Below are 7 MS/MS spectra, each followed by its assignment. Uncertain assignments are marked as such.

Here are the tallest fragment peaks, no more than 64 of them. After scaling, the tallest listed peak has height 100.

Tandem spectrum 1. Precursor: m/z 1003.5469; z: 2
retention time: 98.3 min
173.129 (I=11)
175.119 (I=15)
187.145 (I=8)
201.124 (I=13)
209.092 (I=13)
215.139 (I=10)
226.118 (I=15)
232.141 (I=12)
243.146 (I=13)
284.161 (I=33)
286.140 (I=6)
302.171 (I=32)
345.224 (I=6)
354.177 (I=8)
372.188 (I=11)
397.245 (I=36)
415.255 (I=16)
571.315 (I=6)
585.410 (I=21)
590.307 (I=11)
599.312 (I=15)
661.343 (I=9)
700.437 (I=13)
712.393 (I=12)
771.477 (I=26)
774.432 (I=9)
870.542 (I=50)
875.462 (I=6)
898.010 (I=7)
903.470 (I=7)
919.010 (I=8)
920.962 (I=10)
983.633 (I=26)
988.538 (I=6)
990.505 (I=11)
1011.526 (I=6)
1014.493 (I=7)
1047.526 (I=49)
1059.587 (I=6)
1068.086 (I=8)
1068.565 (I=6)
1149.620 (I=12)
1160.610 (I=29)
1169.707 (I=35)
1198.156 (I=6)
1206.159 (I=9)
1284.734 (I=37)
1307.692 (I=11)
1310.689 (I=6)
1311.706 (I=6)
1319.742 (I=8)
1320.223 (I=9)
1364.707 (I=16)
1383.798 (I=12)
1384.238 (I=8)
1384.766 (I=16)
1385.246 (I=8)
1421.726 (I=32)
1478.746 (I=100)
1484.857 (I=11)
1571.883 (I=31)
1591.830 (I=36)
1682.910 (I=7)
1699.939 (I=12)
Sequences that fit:
  SITIIGGGFLGSELAC(+71.04)ALGR - 0.75
Precursor neutral mass: 2005.079 Da
Peak identities:
173.129 (I=11) [a2]
175.119 (I=15) [y1]
187.145 (I=8) [internal-IT-CO]
201.124 (I=13) [b2]
209.092 (I=13) [unknown]
215.139 (I=10) [internal-IT]
226.118 (I=15) [unknown]
232.141 (I=12) [y2]
243.146 (I=13) [unknown]
284.161 (I=33) [b3-H2O]
286.140 (I=6) [unknown]
302.171 (I=32) [b3]
345.224 (I=6) [y3]
354.177 (I=8) [unknown]
372.188 (I=11) [unknown]
397.245 (I=36) [b4-H2O]
415.255 (I=16) [b4]
571.315 (I=6) [unknown]
585.410 (I=21) [unknown]
590.307 (I=11) [y5]
599.312 (I=15) [unknown]
661.343 (I=9) [y6]
700.437 (I=13) [unknown]
712.393 (I=12) [unknown]
771.477 (I=26) [unknown]
774.432 (I=9) [y7]
870.542 (I=50) [unknown]
875.462 (I=6) [unknown]
898.010 (I=7) [unknown]
903.470 (I=7) [y8]
919.010 (I=8) [unknown]
920.962 (I=10) [unknown]
983.633 (I=26) [unknown]
988.538 (I=6) [unknown]
990.505 (I=11) [y9]
1011.526 (I=6) [unknown]
1014.493 (I=7) [unknown]
1047.526 (I=49) [y10]
1059.587 (I=6) [unknown]
1068.086 (I=8) [unknown]
1068.565 (I=6) [unknown]
1149.620 (I=12) [unknown]
1160.610 (I=29) [y11]
1169.707 (I=35) [unknown]
1198.156 (I=6) [unknown]
1206.159 (I=9) [unknown]
1284.734 (I=37) [unknown]
1307.692 (I=11) [y12]
1310.689 (I=6) [unknown]
1311.706 (I=6) [unknown]
1319.742 (I=8) [unknown]
1320.223 (I=9) [unknown]
1364.707 (I=16) [y13]
1383.798 (I=12) [unknown]
1384.238 (I=8) [unknown]
1384.766 (I=16) [unknown]
1385.246 (I=8) [unknown]
1421.726 (I=32) [y14]
1478.746 (I=100) [y15]
1484.857 (I=11) [unknown]
1571.883 (I=31) [unknown]
1591.830 (I=36) [y16]
1682.910 (I=7) [unknown]
1699.939 (I=12) [unknown]

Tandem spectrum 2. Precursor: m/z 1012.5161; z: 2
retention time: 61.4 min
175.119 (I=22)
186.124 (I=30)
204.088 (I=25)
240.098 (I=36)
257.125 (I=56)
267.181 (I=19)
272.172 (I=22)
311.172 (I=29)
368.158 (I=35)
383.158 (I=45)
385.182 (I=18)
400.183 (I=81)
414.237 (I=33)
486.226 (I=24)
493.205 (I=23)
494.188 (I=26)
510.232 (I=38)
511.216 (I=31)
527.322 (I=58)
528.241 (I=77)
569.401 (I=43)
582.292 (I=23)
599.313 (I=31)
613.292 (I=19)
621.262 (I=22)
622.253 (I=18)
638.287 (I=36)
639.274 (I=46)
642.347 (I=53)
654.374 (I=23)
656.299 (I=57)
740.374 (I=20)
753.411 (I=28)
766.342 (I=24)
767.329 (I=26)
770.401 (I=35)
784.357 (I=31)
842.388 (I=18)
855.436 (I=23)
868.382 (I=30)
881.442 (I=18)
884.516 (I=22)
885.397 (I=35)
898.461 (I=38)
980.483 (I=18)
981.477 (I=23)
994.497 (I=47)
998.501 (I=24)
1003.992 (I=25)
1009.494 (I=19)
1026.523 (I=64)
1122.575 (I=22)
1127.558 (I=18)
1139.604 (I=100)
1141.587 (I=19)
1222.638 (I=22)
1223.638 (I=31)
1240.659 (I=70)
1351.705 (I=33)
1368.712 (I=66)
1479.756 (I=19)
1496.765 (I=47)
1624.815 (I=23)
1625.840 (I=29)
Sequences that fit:
  GKVEIDQQQLTQQQLN(-17.03)GN - 0.35
  GKVEIDQQQLTQQQLNGN(-17.03) - 0.35
The peaks do not settle the modification site.
Precursor neutral mass: 2023.018 Da
Peak identities (first sequence):
175.119 (I=22) [unknown]
186.124 (I=30) [b2]
204.088 (I=25) [unknown]
240.098 (I=36) [unknown]
257.125 (I=56) [internal-QQ]
267.181 (I=19) [b3-H2O]
272.172 (I=22) [unknown]
311.172 (I=29) [unknown]
368.158 (I=35) [unknown]
383.158 (I=45) [y4-NH3]
385.182 (I=18) [internal-QQQ]
400.183 (I=81) [y4]
414.237 (I=33) [b4]
486.226 (I=24) [unknown]
493.205 (I=23) [unknown]
494.188 (I=26) [unknown]
510.232 (I=38) [unknown]
511.216 (I=31) [y5-NH3]
527.322 (I=58) [b5]
528.241 (I=77) [y5]
569.401 (I=43) [unknown]
582.292 (I=23) [unknown]
599.313 (I=31) [unknown]
613.292 (I=19) [unknown]
621.262 (I=22) [unknown]
622.253 (I=18) [unknown]
638.287 (I=36) [unknown]
639.274 (I=46) [y6-NH3]
642.347 (I=53) [b6]
654.374 (I=23) [unknown]
656.299 (I=57) [y6]
740.374 (I=20) [b13-NH3++]
753.411 (I=28) [unknown]
766.342 (I=24) [unknown]
767.329 (I=26) [y7-NH3]
770.401 (I=35) [b7]
784.357 (I=31) [y7]
842.388 (I=18) [unknown]
855.436 (I=23) [unknown]
868.382 (I=30) [y8-NH3]
881.442 (I=18) [b8-NH3]
884.516 (I=22) [unknown]
885.397 (I=35) [y8]
898.461 (I=38) [b8]
980.483 (I=18) [y9-H2O]
981.477 (I=23) [y9-NH3]
994.497 (I=47) [unknown]
998.501 (I=24) [y9]
1003.992 (I=25) [precursor-NH3++]
1009.494 (I=19) [b9-NH3]
1026.523 (I=64) [b9]
1122.575 (I=22) [b10-NH3]
1127.558 (I=18) [unknown]
1139.604 (I=100) [b10]
1141.587 (I=19) [unknown]
1222.638 (I=22) [b11-H2O]
1223.638 (I=31) [b11-NH3]
1240.659 (I=70) [b11]
1351.705 (I=33) [b12-NH3]
1368.712 (I=66) [b12]
1479.756 (I=19) [b13-NH3]
1496.765 (I=47) [b13]
1624.815 (I=23) [b14]
1625.840 (I=29) [unknown]

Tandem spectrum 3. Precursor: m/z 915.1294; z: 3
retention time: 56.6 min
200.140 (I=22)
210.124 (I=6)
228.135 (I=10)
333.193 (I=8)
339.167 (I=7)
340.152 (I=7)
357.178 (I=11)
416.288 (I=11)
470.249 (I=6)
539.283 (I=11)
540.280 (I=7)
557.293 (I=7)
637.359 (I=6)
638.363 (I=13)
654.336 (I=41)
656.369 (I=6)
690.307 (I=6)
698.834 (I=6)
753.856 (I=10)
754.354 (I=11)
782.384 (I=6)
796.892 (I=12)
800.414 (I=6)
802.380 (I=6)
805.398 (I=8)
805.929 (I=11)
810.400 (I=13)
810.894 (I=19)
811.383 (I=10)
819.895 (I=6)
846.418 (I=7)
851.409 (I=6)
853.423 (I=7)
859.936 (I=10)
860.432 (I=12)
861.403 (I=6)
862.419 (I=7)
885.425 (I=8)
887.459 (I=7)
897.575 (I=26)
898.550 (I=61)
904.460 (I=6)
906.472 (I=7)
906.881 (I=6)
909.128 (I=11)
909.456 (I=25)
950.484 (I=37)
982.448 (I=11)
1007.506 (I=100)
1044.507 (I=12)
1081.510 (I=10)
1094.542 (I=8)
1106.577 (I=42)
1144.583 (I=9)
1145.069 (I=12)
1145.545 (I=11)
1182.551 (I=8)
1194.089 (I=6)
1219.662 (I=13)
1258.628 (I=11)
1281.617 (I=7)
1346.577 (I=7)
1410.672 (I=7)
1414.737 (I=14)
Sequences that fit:
  QVEVTVHKGD(+14.02)EC(+57.02)QLVGPAQPSHWK - 0.30
  QVEVTVHKGDE(+14.02)C(+57.02)QLVGPAQPSHWK - 0.30
  QVEVTVHK(+14.02)GDEC(+57.02)QLVGPAQPSHWK - 0.30
The peaks do not settle the modification site.
Precursor neutral mass: 2742.366 Da
Peak identities (first sequence):
200.140 (I=22) [a2]
210.124 (I=6) [b2-H2O]
228.135 (I=10) [b2]
333.193 (I=8) [y2]
339.167 (I=7) [b3-H2O]
340.152 (I=7) [b3-NH3]
357.178 (I=11) [b3]
416.288 (I=11) [unknown]
470.249 (I=6) [y3]
539.283 (I=11) [b5-H2O]
540.280 (I=7) [unknown]
557.293 (I=7) [b5]
637.359 (I=6) [unknown]
638.363 (I=13) [unknown]
654.336 (I=41) [y5]
656.369 (I=6) [b6]
690.307 (I=6) [unknown]
698.834 (I=6) [b12++]
753.856 (I=10) [b13-H2O++]
754.354 (I=11) [b13-NH3++]
782.384 (I=6) [unknown]
796.892 (I=12) [unknown]
800.414 (I=6) [unknown]
802.380 (I=6) [unknown]
805.398 (I=8) [unknown]
805.929 (I=11) [unknown]
810.400 (I=13) [b14-H2O++]
810.894 (I=19) [b14-NH3++]
811.383 (I=10) [unknown]
819.895 (I=6) [unknown]
846.418 (I=7) [unknown]
851.409 (I=6) [unknown]
853.423 (I=7) [y7]
859.936 (I=10) [b15-H2O++]
860.432 (I=12) [b15-NH3++]
861.403 (I=6) [unknown]
862.419 (I=7) [unknown]
885.425 (I=8) [unknown]
887.459 (I=7) [unknown]
897.575 (I=26) [unknown]
898.550 (I=61) [unknown]
904.460 (I=6) [unknown]
906.472 (I=7) [unknown]
906.881 (I=6) [unknown]
909.128 (I=11) [precursor-H2O+++]
909.456 (I=25) [precursor-NH3+++]
950.484 (I=37) [y8]
982.448 (I=11) [unknown]
1007.506 (I=100) [y9]
1044.507 (I=12) [y18++]
1081.510 (I=10) [unknown]
1094.542 (I=8) [unknown]
1106.577 (I=42) [y10]
1144.583 (I=9) [unknown]
1145.069 (I=12) [unknown]
1145.545 (I=11) [unknown]
1182.551 (I=8) [unknown]
1194.089 (I=6) [y21++]
1219.662 (I=13) [y11]
1258.628 (I=11) [y22++]
1281.617 (I=7) [unknown]
1346.577 (I=7) [unknown]
1410.672 (I=7) [unknown]
1414.737 (I=14) [unknown]

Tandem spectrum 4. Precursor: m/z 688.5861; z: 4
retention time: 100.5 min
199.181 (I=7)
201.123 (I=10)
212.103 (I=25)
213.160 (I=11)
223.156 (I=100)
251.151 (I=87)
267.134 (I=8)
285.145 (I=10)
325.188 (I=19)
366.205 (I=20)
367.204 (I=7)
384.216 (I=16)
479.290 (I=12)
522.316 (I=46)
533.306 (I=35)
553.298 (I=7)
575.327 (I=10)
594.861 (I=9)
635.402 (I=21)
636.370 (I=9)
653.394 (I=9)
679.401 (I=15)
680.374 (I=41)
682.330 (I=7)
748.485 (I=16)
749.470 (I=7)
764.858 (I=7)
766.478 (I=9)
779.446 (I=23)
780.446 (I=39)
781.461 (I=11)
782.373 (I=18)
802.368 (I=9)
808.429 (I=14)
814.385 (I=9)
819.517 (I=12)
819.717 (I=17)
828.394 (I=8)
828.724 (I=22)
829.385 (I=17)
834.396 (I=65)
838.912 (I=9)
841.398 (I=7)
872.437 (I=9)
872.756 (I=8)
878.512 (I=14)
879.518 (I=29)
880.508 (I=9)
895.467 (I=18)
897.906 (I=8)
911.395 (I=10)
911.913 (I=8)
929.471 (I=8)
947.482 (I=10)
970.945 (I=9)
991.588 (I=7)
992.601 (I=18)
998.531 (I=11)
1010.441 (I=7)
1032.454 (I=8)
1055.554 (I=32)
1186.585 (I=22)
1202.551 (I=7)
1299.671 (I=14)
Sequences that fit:
  HLPNLLDETQIFSYFSQFGTVTR and a potassium ion in place of a proton (+37.956 Da), position not fixed by the fragments - 0.40
Precursor neutral mass: 2750.315 Da
Peak identities:
199.181 (I=7) [unknown]
201.123 (I=10) [unknown]
212.103 (I=25) [unknown]
213.160 (I=11) [unknown]
223.156 (I=100) [a2]
251.151 (I=87) [b2]
267.134 (I=8) [unknown]
285.145 (I=10) [unknown]
325.188 (I=19) [internal-LPN]
366.205 (I=20) [unknown]
367.204 (I=7) [unknown]
384.216 (I=16) [unknown]
479.290 (I=12) [unknown]
522.316 (I=46) [unknown]
533.306 (I=35) [y5]
553.298 (I=7) [unknown]
575.327 (I=10) [b5]
594.861 (I=9) [unknown]
635.402 (I=21) [unknown]
636.370 (I=9) [unknown]
653.394 (I=9) [unknown]
679.401 (I=15) [unknown]
680.374 (I=41) [y6]
682.330 (I=7) [unknown]
748.485 (I=16) [unknown]
749.470 (I=7) [unknown]
764.858 (I=7) [b13-H2O++]
766.478 (I=9) [unknown]
779.446 (I=23) [unknown]
780.446 (I=39) [unknown]
781.461 (I=11) [unknown]
782.373 (I=18) [unknown]
802.368 (I=9) [unknown]
808.429 (I=14) [y7]
814.385 (I=9) [unknown]
819.517 (I=12) [unknown]
819.717 (I=17) [unknown]
828.394 (I=8) [unknown]
828.724 (I=22) [unknown]
829.385 (I=17) [unknown]
834.396 (I=65) [unknown]
838.912 (I=9) [unknown]
841.398 (I=7) [b7]
872.437 (I=9) [unknown]
872.756 (I=8) [unknown]
878.512 (I=14) [unknown]
879.518 (I=29) [unknown]
880.508 (I=9) [unknown]
895.467 (I=18) [y8]
897.906 (I=8) [unknown]
911.395 (I=10) [unknown]
911.913 (I=8) [unknown]
929.471 (I=8) [unknown]
947.482 (I=10) [unknown]
970.945 (I=9) [unknown]
991.588 (I=7) [unknown]
992.601 (I=18) [unknown]
998.531 (I=11) [unknown]
1010.441 (I=7) [unknown]
1032.454 (I=8) [y17++]
1055.554 (I=32) [unknown]
1186.585 (I=22) [unknown]
1202.551 (I=7) [y20++]
1299.671 (I=14) [unknown]

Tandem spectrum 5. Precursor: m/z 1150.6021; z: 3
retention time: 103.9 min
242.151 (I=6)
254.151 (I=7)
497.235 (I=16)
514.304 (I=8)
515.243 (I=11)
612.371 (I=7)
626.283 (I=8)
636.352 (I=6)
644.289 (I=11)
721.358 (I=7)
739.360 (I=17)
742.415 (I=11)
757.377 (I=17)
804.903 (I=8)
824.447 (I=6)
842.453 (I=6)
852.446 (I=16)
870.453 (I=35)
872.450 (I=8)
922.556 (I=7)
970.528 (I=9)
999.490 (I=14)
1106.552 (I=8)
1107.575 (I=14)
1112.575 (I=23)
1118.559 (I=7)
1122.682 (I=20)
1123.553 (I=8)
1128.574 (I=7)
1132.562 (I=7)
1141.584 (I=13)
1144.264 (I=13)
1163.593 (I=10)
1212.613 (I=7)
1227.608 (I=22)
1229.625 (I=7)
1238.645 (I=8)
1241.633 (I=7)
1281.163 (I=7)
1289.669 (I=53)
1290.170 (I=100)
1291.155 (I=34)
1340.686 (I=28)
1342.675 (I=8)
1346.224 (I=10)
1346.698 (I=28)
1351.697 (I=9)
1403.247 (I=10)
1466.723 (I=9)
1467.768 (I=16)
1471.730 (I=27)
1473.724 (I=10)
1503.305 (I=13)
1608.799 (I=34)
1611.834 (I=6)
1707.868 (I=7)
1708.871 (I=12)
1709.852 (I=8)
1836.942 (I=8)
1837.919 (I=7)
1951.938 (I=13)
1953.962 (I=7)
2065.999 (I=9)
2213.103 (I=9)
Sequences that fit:
  EEGKAEIIPGVLFIDEVHMLDIESFSFLNR at M+2 - 0.99
Precursor neutral mass: 3448.784 Da (M+2 peak)
Peak identities:
242.151 (I=6) [unknown]
254.151 (I=7) [internal-PGV]
497.235 (I=16) [b5-H2O]
514.304 (I=8) [internal-PGVLF]
515.243 (I=11) [b5]
612.371 (I=7) [unknown]
626.283 (I=8) [b6-H2O]
636.352 (I=6) [y5]
644.289 (I=11) [b6]
721.358 (I=7) [unknown]
739.360 (I=17) [b7-H2O]
742.415 (I=11) [unknown]
757.377 (I=17) [b7]
804.903 (I=8) [y13++]
824.447 (I=6) [unknown]
842.453 (I=6) [unknown]
852.446 (I=16) [b8-H2O]
870.453 (I=35) [b8]
872.450 (I=8) [unknown]
922.556 (I=7) [unknown]
970.528 (I=9) [unknown]
999.490 (I=14) [y8]
1106.552 (I=8) [y18++]
1107.575 (I=14) [unknown]
1112.575 (I=23) [y9]
1118.559 (I=7) [unknown]
1122.682 (I=20) [unknown]
1123.553 (I=8) [unknown]
1128.574 (I=7) [unknown]
1132.562 (I=7) [unknown]
1141.584 (I=13) [unknown]
1144.264 (I=13) [precursor-NH3+++]
1163.593 (I=10) [unknown]
1212.613 (I=7) [y20++]
1227.608 (I=22) [y10]
1229.625 (I=7) [unknown]
1238.645 (I=8) [unknown]
1241.633 (I=7) [unknown]
1281.163 (I=7) [b23-NH3++]
1289.669 (I=53) [b23++]
1290.170 (I=100) [b23++ 13C]
1291.155 (I=34) [unknown]
1340.686 (I=28) [y11]
1342.675 (I=8) [unknown]
1346.224 (I=10) [unknown]
1346.698 (I=28) [unknown]
1351.697 (I=9) [unknown]
1403.247 (I=10) [unknown]
1466.723 (I=9) [unknown]
1467.768 (I=16) [unknown]
1471.730 (I=27) [y12]
1473.724 (I=10) [unknown]
1503.305 (I=13) [unknown]
1608.799 (I=34) [y13]
1611.834 (I=6) [b15]
1707.868 (I=7) [y14]
1708.871 (I=12) [y14 13C]
1709.852 (I=8) [unknown]
1836.942 (I=8) [unknown]
1837.919 (I=7) [unknown]
1951.938 (I=13) [y16]
1953.962 (I=7) [unknown]
2065.999 (I=9) [unknown]
2213.103 (I=9) [unknown]

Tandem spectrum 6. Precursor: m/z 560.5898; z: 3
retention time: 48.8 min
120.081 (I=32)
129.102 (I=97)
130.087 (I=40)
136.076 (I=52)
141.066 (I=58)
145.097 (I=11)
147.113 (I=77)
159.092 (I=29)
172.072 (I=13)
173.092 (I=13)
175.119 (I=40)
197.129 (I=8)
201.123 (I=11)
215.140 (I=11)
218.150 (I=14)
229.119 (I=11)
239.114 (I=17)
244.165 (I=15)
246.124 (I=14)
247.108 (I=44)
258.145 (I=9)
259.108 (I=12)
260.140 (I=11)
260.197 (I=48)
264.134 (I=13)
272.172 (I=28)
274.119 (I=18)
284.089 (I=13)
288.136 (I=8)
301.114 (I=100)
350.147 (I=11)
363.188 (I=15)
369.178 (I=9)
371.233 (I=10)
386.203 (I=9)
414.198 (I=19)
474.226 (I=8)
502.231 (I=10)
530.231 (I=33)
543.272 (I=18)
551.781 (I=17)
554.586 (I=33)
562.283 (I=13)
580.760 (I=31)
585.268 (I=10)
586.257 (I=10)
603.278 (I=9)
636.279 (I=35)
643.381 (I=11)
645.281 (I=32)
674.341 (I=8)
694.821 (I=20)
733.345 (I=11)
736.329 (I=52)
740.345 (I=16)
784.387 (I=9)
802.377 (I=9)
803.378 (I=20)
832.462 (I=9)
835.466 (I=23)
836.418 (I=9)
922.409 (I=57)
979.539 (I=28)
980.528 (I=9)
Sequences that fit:
  QYVETHWC(+71.04)AQSEK - 0.90
Precursor neutral mass: 1678.748 Da
Peak identities:
120.081 (I=32) [unknown]
129.102 (I=97) [y1-H2O]
130.087 (I=40) [y1-NH3]
136.076 (I=52) [immonium Y]
141.066 (I=58) [unknown]
145.097 (I=11) [unknown]
147.113 (I=77) [y1]
159.092 (I=29) [immonium W]
172.072 (I=13) [unknown]
173.092 (I=13) [y3-H2O++]
175.119 (I=40) [unknown]
197.129 (I=8) [unknown]
201.123 (I=11) [internal-VE-CO]
215.140 (I=11) [unknown]
218.150 (I=14) [unknown]
229.119 (I=11) [internal-VE]
239.114 (I=17) [internal-TH]
244.165 (I=15) [unknown]
246.124 (I=14) [y4++]
247.108 (I=44) [unknown]
258.145 (I=9) [y2-H2O]
259.108 (I=12) [unknown]
260.140 (I=11) [unknown]
260.197 (I=48) [unknown]
264.134 (I=13) [a2]
272.172 (I=28) [unknown]
274.119 (I=18) [b2-H2O]
284.089 (I=13) [unknown]
288.136 (I=8) [unknown]
301.114 (I=100) [unknown]
350.147 (I=11) [unknown]
363.188 (I=15) [y3]
369.178 (I=9) [unknown]
371.233 (I=10) [unknown]
386.203 (I=9) [unknown]
414.198 (I=19) [unknown]
474.226 (I=8) [unknown]
502.231 (I=10) [b4-H2O]
530.231 (I=33) [unknown]
543.272 (I=18) [unknown]
551.781 (I=17) [unknown]
554.586 (I=33) [precursor-H2O+++]
562.283 (I=13) [y5]
580.760 (I=31) [y9++]
585.268 (I=10) [unknown]
586.257 (I=10) [b9-H2O++]
603.278 (I=9) [b5-H2O]
636.279 (I=35) [y10-H2O++]
643.381 (I=11) [unknown]
645.281 (I=32) [y10++]
674.341 (I=8) [unknown]
694.821 (I=20) [y11++]
733.345 (I=11) [unknown]
736.329 (I=52) [y6]
740.345 (I=16) [unknown]
784.387 (I=9) [unknown]
802.377 (I=9) [unknown]
803.378 (I=20) [unknown]
832.462 (I=9) [unknown]
835.466 (I=23) [unknown]
836.418 (I=9) [unknown]
922.409 (I=57) [y7]
979.539 (I=28) [unknown]
980.528 (I=9) [unknown]

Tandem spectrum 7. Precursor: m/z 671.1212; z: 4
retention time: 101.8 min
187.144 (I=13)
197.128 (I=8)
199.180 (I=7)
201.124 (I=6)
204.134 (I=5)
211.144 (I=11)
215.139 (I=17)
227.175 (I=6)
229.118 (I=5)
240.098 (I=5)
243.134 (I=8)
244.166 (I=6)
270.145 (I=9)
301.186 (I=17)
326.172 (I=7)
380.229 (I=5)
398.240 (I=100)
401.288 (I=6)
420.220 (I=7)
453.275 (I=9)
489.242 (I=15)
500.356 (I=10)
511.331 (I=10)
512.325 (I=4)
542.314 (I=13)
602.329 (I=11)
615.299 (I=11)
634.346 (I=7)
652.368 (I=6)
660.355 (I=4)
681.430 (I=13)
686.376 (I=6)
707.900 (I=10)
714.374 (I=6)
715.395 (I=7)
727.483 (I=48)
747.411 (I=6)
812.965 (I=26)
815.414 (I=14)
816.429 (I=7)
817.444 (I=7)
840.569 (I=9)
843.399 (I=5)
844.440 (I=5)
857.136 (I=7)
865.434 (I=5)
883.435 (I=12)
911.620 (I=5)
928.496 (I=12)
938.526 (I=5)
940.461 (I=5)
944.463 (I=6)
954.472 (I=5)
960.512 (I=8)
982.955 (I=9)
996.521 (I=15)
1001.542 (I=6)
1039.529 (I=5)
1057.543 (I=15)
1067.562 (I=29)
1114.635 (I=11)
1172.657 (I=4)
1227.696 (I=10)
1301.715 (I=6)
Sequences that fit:
  LTEVKDELEPLLELVEQGIIPPGK plus a sodium ion in place of a proton (+21.982 Da), site not determined - 0.90
Precursor neutral mass: 2680.456 Da
Peak identities:
187.144 (I=13) [a2]
197.128 (I=8) [b2-H2O]
199.180 (I=7) [internal-LL-CO]
201.124 (I=6) [internal-EV-CO]
204.134 (I=5) [y2]
211.144 (I=11) [internal-PL]
215.139 (I=17) [b2]
227.175 (I=6) [internal-LL]
229.118 (I=5) [internal-EV]
240.098 (I=5) [unknown]
243.134 (I=8) [internal-EL]
244.166 (I=6) [unknown]
270.145 (I=9) [unknown]
301.186 (I=17) [y3]
326.172 (I=7) [b3-H2O]
380.229 (I=5) [y4-H2O]
398.240 (I=100) [y4]
401.288 (I=6) [unknown]
420.220 (I=7) [unknown]
453.275 (I=9) [unknown]
489.242 (I=15) [unknown]
500.356 (I=10) [unknown]
511.331 (I=10) [y5]
512.325 (I=4) [unknown]
542.314 (I=13) [unknown]
602.329 (I=11) [unknown]
615.299 (I=11) [unknown]
634.346 (I=7) [b11++]
652.368 (I=6) [unknown]
660.355 (I=4) [unknown]
681.430 (I=13) [y7]
686.376 (I=6) [b6]
707.900 (I=10) [y13++]
714.374 (I=6) [unknown]
715.395 (I=7) [unknown]
727.483 (I=48) [unknown]
747.411 (I=6) [unknown]
812.965 (I=26) [y15++]
815.414 (I=14) [b7]
816.429 (I=7) [unknown]
817.444 (I=7) [unknown]
840.569 (I=9) [unknown]
843.399 (I=5) [unknown]
844.440 (I=5) [unknown]
857.136 (I=7) [unknown]
865.434 (I=5) [unknown]
883.435 (I=12) [unknown]
911.620 (I=5) [unknown]
928.496 (I=12) [b8]
938.526 (I=5) [unknown]
940.461 (I=5) [unknown]
944.463 (I=6) [unknown]
954.472 (I=5) [unknown]
960.512 (I=8) [y9]
982.955 (I=9) [unknown]
996.521 (I=15) [unknown]
1001.542 (I=6) [unknown]
1039.529 (I=5) [b9-H2O]
1057.543 (I=15) [b9]
1067.562 (I=29) [unknown]
1114.635 (I=11) [unknown]
1172.657 (I=4) [y11]
1227.696 (I=10) [unknown]
1301.715 (I=6) [y12]

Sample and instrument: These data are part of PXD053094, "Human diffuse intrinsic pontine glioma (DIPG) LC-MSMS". Source organism: Homo sapiens. Sample details: material: anti-Flag immunoprecipitate from whole-cell lysate; extract: Flag affinity pull-down, SDS-PAGE gel bands. Protease: trypsin. Instrument and fragmentation method: Q Exactive HF, HCD.